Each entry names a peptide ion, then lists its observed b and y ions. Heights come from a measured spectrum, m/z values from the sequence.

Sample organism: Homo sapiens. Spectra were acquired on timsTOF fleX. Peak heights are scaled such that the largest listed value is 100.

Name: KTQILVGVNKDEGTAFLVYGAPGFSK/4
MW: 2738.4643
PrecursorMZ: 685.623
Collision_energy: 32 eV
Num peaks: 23
268.147 49 y5^2
381.213 28 y3
413.708 73 y8^2
438.235 57 y4
471.293 34 b4
535.287 87 y5
584.377 31 b5
606.325 49 y6
663.346 73 y7
663.375 42 b12^2
683.445 91 b6
742.409 62 b14^2
777.928 46 b15^2
826.409 100 y8
839.535 45 b8
851.462 72 b16^2
908.004 26 b17^2
925.478 44 y9
953.578 32 b9
957.538 20 b18^2
1103.099 26 b21^2
1196.700 22 b11
1382.764 13 b13

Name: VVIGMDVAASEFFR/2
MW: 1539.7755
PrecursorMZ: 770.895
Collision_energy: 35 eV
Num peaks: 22
199.144 67 b2
312.228 68 b3
322.187 36 y2
369.250 94 b4
469.256 46 y3
500.290 75 b5
598.298 31 y4
615.317 68 b6
685.330 56 y5
714.385 68 b7
756.367 66 y6
785.423 100 b8
827.405 59 y7
856.460 30 b9
926.473 29 y8
943.492 65 b10
1041.500 33 y9
1072.534 21 b11
1172.541 43 y10
1219.603 34 b12
1229.562 77 y11
1342.646 23 y12

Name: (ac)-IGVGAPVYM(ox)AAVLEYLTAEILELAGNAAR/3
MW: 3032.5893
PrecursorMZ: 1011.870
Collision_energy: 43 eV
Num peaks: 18
246.156 51 y2
317.193 61 y3
431.236 48 y4
488.258 93 y5
559.295 100 y6
672.379 75 y7
801.421 83 y8
914.505 70 y9
1017.507 41 b10
1027.589 36 y10
1088.545 19 b11
1118.088 55 y21^2
1156.632 39 y11
1187.613 45 b12
1199.620 47 y22^2
1227.669 27 y12
1429.740 52 b14
1604.864 43 y15

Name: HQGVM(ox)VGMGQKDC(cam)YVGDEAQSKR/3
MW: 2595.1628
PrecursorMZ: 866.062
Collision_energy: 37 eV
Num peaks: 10
668.318 41 b6
718.384 29 y6
725.340 60 b7
853.876 67 b15^2
890.433 84 y8
936.422 66 y16^2
964.933 100 y17^2
989.501 43 y9
1166.030 54 y21^2
1211.533 30 b22^2

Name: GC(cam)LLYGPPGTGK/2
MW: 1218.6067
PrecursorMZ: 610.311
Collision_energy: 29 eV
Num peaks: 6
331.143 100 b3
607.291 22 b5
613.330 75 y7
776.394 34 y8
889.478 86 y9
1002.562 24 y10

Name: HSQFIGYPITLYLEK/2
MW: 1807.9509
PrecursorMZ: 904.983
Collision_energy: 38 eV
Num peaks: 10
500.225 100 b4
552.303 76 y4
613.309 61 b5
665.387 62 y5
766.435 71 y6
833.394 56 b7
930.447 28 b8
976.571 26 y8
1043.531 41 b9
1196.656 55 y10

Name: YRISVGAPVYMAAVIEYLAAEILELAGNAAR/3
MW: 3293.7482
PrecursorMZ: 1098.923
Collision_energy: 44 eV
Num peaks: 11
246.156 53 y2
488.258 58 y5
559.295 66 y6
614.338 94 y12^2
672.379 56 y7
801.421 100 y8
914.505 51 y9
1027.589 57 y10
1156.632 32 y11
1227.669 43 y12
1308.677 56 b12

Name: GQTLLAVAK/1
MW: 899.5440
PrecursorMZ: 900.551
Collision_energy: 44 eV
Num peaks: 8
388.255 55 y4
400.219 100 b4
513.303 42 b5
584.340 60 b6
614.424 50 y6
683.409 33 b7
715.471 49 y7
754.446 50 b8

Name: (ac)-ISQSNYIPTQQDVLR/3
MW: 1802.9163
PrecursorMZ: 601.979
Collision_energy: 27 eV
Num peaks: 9
458.225 55 b4
478.762 100 y8^2
572.267 73 b5
630.357 23 y5
735.331 61 b6
758.416 73 y6
848.415 61 b7
859.463 36 y7
956.516 81 y8

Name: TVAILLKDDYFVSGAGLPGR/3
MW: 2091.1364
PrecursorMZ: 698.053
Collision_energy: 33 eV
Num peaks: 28
272.160 32 b3
329.193 29 y3
385.245 32 b4
442.277 25 y4
498.329 37 b5
499.299 63 y5
566.816 40 b10^2
570.336 30 y6
611.413 28 b6
627.357 84 y7
640.350 25 b11^2
689.884 49 b12^2
714.389 100 y8
733.401 45 b13^2
741.373 60 y14^2
761.911 41 b14^2
797.915 50 y15^2
813.458 17 y9
854.457 41 y16^2
946.517 45 y18^2
959.520 37 b19^2
960.526 29 y10
969.562 37 b9
1132.625 39 b10
1279.693 28 b11
1353.643 14 y13
1465.794 11 b13
1481.738 12 y14

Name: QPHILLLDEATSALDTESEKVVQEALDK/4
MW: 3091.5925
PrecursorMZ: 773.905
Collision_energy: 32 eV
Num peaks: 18
476.262 45 b4
530.295 80 b9^2
565.814 78 b10^2
589.346 57 b5
616.338 100 b11^2
623.338 96 y11^2
702.430 43 b6
795.896 56 y14^2
852.439 60 y15^2
887.957 74 y16^2
930.541 41 b8
931.473 58 y17^2
981.997 52 y18^2
1017.516 64 y19^2
1059.583 26 b9
1082.037 71 y20^2
1130.620 26 b10
1139.550 43 y21^2

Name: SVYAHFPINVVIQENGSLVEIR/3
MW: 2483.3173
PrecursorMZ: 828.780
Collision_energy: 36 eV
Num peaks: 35
288.203 25 y2
350.171 16 b3
417.246 22 y3
421.208 19 b4
508.772 29 y9^2
515.261 28 b9^2
516.314 39 y4
558.267 20 b5
564.795 97 b10^2
572.801 29 y10^2
614.330 100 b11^2
629.344 75 y11^2
629.398 36 y5
670.872 47 b12^2
678.878 38 y12^2
705.336 78 b6
716.430 66 y6
734.901 42 b13^2
773.452 39 y7
799.422 68 b14^2
802.388 14 b7
856.444 16 b15^2
884.954 42 b16^2
887.495 93 y8
915.472 5 b8
928.471 32 b17^2
985.013 30 b18^2
1016.537 75 y9
1029.515 47 b9
1128.584 26 b10
1144.596 44 y10
1227.652 51 b11
1257.680 31 y11
1340.736 25 b12
1468.795 32 b13

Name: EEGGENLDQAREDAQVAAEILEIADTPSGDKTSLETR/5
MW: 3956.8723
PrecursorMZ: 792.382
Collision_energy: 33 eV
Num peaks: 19
595.804 79 y11^2
646.328 32 y12^2
703.842 74 y13^2
729.305 81 b7
739.360 64 y14^2
795.902 68 y15^2
821.851 56 b15^2
860.423 86 y16^2
871.385 58 b16^2
906.903 100 b17^2
916.965 68 y17^2
942.422 77 b18^2
973.508 99 y18^2
1006.943 77 b19^2
1038.029 72 y19^2
1063.485 50 b20^2
1073.547 78 y20^2
1109.066 50 y21^2
1443.598 51 b13

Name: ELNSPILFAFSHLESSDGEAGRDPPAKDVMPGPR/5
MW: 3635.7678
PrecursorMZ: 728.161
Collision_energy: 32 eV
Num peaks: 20
279.147 71 y5^2
357.177 24 b3
426.246 38 y4
444.209 74 b4
541.262 41 b5
557.286 16 y5
582.813 79 y11^2
640.327 74 y12^2
654.346 32 b6
656.355 33 y6
767.430 27 b7
771.382 39 y7
782.407 44 y15^2
799.914 52 b14^2
875.439 100 y17^2
899.477 23 y8
914.498 13 b8
1019.984 58 y20^2
1164.619 33 y11
1362.146 40 y26^2